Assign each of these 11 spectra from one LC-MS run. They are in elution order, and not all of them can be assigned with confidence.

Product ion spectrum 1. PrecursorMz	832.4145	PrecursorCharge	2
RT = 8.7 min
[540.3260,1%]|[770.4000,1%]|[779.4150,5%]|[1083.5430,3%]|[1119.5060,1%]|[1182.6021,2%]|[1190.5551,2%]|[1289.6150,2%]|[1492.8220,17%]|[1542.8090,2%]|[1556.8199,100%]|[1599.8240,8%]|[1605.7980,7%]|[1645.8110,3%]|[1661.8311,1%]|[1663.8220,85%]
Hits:
1. RAAQLC[Carbamidomethyl]GAGM[Dioxidation]AAVVEK | 0.35
Identified fragments:
- precursor, 1663.8220
- b_12, 1190.5551
- b_13, 1289.6150
- b_5, 540.3260
- b_11, 1119.5060

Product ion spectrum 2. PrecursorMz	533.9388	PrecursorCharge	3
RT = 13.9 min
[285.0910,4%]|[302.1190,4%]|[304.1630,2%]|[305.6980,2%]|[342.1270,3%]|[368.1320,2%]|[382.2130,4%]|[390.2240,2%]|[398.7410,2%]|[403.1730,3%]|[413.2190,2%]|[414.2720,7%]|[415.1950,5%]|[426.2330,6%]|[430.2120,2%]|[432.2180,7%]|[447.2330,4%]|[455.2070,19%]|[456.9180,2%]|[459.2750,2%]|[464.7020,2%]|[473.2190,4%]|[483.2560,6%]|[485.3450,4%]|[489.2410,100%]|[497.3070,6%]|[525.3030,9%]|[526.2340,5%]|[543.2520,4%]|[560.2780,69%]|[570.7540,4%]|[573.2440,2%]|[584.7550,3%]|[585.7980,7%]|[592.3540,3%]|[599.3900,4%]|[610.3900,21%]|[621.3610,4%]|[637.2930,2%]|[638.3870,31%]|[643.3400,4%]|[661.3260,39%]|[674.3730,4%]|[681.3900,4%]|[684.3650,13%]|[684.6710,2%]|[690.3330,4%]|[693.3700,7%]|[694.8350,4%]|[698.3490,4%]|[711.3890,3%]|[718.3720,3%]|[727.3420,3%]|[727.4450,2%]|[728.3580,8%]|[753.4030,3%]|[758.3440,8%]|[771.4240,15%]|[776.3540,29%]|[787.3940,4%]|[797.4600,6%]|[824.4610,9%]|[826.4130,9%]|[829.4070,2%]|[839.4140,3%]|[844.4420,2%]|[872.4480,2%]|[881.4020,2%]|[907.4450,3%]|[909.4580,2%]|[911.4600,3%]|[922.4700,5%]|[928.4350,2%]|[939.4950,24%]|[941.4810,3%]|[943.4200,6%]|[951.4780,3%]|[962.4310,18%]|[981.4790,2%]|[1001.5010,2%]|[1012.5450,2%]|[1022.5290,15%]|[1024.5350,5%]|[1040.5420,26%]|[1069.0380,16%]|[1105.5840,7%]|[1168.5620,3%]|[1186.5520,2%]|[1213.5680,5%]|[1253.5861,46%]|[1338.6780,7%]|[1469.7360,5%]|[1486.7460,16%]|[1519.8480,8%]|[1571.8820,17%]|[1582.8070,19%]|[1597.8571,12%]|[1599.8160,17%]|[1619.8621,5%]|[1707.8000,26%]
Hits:
1. TIKAQ[Ammonia-loss]IWDTAGQER | 0.75
Identified fragments:
- y_4, 489.2410
- y_5, 560.2780
- y_6, 661.3260
- b_6, 638.3870
- y_7, 776.3540
- b_9, 1040.5420
- b_8, 939.4950
- a_6, 610.3900
- y_8, 962.4310
- precursor, 1599.8160
- b_9-H2O, 1022.5290
- b_5, 525.3030
- b_7, 824.4610
- y_7-H2O, 758.3440
- b_4, 414.2720
- y_3, 432.2180
- a_5, 497.3070
- y_3-NH3, 415.1950
- b_8-NH3, 922.4700
- b_6-NH3, 621.3610
- y_5-NH3, 543.2520
- y_10, 1186.5520
- y_2, 304.1630
- a_9, 1012.5450

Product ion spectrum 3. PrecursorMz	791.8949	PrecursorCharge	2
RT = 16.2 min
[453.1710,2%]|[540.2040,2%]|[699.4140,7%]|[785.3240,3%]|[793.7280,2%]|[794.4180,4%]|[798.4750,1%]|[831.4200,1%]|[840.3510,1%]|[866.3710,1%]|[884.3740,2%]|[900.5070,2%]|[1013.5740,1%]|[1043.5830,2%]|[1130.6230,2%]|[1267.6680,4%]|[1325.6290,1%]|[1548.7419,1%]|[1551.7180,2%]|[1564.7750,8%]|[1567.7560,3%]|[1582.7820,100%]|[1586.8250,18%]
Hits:
1. [Formyl]-GTEHSGSTVPSILNR | 0.30
Identified fragments:
- precursor, 1582.7820
- y_6, 699.4140
- y_12, 1267.6680
- y_10, 1043.5830
- b_4, 453.1710
- b_9, 884.3740
- b_5, 540.2040
- y_11, 1130.6230
- y_7, 798.4750
- b_9-H2O, 866.3710

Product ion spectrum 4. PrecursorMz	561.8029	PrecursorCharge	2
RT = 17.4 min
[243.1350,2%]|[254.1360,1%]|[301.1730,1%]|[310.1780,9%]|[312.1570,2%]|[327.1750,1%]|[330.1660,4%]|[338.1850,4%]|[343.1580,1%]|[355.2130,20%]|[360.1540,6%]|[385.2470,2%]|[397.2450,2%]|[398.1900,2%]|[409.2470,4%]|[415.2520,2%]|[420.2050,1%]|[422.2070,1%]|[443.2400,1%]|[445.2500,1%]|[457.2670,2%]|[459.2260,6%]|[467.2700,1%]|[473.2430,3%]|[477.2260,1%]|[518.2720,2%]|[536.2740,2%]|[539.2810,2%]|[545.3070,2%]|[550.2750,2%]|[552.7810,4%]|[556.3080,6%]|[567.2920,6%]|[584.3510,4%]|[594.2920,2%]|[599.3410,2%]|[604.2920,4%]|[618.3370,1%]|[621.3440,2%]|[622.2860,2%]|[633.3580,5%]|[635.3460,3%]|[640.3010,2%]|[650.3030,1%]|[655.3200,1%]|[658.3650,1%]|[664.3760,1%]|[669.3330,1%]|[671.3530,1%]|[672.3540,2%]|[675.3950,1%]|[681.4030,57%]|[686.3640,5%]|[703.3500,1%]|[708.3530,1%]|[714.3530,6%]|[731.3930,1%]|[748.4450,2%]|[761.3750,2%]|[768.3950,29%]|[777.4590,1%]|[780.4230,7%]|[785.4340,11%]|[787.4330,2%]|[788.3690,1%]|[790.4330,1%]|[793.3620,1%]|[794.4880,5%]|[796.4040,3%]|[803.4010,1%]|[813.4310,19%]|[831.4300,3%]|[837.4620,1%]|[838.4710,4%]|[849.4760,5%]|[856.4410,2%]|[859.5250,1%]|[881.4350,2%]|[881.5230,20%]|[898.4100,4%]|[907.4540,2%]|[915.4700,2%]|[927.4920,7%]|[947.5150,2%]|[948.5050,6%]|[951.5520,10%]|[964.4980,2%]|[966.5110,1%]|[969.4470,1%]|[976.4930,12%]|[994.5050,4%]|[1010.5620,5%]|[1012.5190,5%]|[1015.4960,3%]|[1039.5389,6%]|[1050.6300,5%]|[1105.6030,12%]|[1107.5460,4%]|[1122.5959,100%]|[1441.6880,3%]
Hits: unassigned

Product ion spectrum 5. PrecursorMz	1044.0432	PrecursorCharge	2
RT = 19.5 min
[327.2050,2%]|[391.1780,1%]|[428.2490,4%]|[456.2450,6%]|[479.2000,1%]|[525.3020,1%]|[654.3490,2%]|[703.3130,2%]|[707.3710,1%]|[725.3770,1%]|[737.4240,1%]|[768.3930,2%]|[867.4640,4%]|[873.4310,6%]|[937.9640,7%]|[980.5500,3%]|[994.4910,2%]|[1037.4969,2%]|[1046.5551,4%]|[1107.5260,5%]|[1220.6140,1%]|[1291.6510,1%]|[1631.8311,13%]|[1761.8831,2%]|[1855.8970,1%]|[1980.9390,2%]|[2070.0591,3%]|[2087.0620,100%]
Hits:
1. VINEPTAAALAYGLD[Dehydrated]KSEDK | 0.45
2. VINEPTAAALAYGLDKS[Dehydrated]EDK | 0.30
3. VINEPTAAALAYGLDKSED[Dehydrated]K | 0.10
Identified fragments for the first candidate:
- precursor, 2087.0620
- y_16, 1631.8311
- y_18++, 937.9640
- b_4, 456.2450
- y_8, 873.4310
- y_10, 1107.5260
- b_9, 867.4640
- a_4, 428.2490
- b_10, 980.5500
- b_6, 654.3490
- b_3, 327.2050
- y_6, 703.3130
- y_19++, 994.4910
- y_12, 1291.6510
- b_7, 725.3770
- y_11, 1220.6140
- internal-PTAAAL, 525.3020
- y_3, 391.1780
- b_7-H2O, 707.3710

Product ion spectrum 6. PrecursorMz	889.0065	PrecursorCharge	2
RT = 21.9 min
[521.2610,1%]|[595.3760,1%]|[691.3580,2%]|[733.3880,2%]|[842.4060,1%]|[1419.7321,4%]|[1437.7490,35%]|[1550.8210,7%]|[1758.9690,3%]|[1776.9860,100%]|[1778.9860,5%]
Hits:
1. LLLPGELAK[Methyl]HAVSEGTK | 0.35
Identified fragments:
- y_14, 1437.7490
- y_14-H2O, 1419.7321
- y_7, 691.3580
- y_5, 521.2610

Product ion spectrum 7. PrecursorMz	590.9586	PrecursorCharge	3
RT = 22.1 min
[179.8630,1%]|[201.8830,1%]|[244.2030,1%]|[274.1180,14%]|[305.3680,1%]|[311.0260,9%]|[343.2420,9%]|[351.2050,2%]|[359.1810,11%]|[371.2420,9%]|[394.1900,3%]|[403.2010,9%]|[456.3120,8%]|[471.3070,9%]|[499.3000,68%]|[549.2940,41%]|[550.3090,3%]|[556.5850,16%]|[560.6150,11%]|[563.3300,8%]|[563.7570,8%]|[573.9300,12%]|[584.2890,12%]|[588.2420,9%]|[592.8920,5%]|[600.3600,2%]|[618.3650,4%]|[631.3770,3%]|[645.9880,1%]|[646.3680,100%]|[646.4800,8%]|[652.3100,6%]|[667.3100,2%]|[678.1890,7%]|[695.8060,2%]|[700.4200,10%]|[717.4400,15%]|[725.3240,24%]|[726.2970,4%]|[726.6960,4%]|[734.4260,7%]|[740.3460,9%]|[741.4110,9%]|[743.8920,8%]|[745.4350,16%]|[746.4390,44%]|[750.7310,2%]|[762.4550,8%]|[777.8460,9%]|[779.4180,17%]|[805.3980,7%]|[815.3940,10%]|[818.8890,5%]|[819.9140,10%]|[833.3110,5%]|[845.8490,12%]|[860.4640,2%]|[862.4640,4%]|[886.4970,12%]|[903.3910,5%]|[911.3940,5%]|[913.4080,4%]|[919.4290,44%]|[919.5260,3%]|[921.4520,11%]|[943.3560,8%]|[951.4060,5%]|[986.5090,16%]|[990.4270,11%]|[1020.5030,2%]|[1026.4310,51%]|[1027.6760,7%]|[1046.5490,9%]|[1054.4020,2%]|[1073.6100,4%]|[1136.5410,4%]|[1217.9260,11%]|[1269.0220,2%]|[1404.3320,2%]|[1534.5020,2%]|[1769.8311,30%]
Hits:
1. RTIQFVDWC[Carbamidomethyl]P[Oxidation]TGFK | 0.45
2. RTIQFVDW[Oxidation]C[Carbamidomethyl]PTGFK | 0.25
Identified fragments for the first candidate:
- b_5, 646.3680
- b_4, 499.3000
- y_8, 1026.4310
- y_6, 725.3240
- b_6, 745.4350
- a_6, 717.4400
- a_3, 343.2420
- a_4, 471.3070
- b_3, 371.2420
- b_8, 1046.5490
- y_7, 911.3940
- b_7, 860.4640
- y_3, 351.2050

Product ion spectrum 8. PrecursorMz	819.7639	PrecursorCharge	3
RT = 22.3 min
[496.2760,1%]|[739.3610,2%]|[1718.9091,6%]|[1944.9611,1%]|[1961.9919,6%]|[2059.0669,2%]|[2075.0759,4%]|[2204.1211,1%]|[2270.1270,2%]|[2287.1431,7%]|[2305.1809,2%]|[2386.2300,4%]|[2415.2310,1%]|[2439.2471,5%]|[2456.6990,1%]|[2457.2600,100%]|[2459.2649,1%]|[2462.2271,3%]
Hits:
1. AVT[Dehydrated]ELNEPLSNEDRNLLSVAYK | 0.35
2. AVTE[Dehydrated]LNEPLSNEDRNLLSVAYK | 0.05
Identified fragments for the first candidate:
- precursor, 2457.2600
- y_20, 2287.1431
- y_15, 1718.9091
- y_17, 1961.9919
- y_21, 2386.2300
- y_18, 2075.0759
- y_20-NH3, 2270.1270
- b_7, 739.3610
- y_17-NH3, 1944.9611
- y_19, 2204.1211
- b_5, 496.2760

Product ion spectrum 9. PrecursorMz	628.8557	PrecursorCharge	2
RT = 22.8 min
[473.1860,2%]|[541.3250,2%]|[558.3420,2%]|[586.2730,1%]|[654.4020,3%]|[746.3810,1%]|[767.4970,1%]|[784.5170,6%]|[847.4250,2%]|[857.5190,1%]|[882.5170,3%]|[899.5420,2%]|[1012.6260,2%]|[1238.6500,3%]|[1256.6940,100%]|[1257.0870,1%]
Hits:
1. [Formyl]-SEIDLLNIRR | 0.85
Identified fragments:
- precursor, 1256.6940
- y_6, 784.5170
- y_5-NH3, 654.4020
- y_7-NH3, 882.5170
- y_8, 1012.6260
- y_4-NH3, 541.3250
- y_7, 899.5420
- y_4, 558.3420
- b_4, 473.1860
- b_5, 586.2730
- y_6-NH3, 767.4970

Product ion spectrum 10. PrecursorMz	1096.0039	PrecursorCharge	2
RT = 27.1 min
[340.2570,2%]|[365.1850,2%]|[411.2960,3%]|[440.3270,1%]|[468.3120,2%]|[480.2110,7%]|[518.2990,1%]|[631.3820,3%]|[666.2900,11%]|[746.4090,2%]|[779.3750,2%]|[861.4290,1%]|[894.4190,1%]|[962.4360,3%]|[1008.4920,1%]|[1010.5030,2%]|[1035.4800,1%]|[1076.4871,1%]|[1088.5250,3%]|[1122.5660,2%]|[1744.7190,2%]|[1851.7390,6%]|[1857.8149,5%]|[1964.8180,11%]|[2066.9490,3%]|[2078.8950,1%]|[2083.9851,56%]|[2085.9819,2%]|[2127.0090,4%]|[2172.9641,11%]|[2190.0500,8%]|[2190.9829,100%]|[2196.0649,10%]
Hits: unidentified

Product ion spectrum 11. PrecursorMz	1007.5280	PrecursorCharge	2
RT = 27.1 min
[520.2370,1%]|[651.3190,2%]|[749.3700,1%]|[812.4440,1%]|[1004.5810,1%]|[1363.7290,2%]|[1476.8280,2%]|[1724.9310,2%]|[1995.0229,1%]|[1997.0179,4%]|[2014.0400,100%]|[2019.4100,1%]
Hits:
1. MASTFIGNSTAIQELFKR | 0.40
2. MSATFIGNSTAIQELFKR | 0.35
3. M[Oxidation]AATFIGNSTAIQELFKR | 0.15
Identified fragments for the first candidate:
- precursor, 2014.0400
- b_6, 651.3190
- y_12, 1363.7290
- y_15, 1724.9310
- y_13, 1476.8280
- y_8, 1004.5810
- y_14++, 812.4440

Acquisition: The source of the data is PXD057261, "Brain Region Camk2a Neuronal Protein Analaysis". The sample was taken from Mus musculus. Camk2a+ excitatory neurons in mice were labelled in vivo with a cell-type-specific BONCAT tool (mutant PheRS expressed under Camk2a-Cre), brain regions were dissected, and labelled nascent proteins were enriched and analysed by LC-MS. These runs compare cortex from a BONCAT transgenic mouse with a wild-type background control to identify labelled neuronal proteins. The sample: extract: BONCAT-labelled protein enrichment (DBCO beads). For digestion, trypsin was used. The instrument was timsTOF Pro.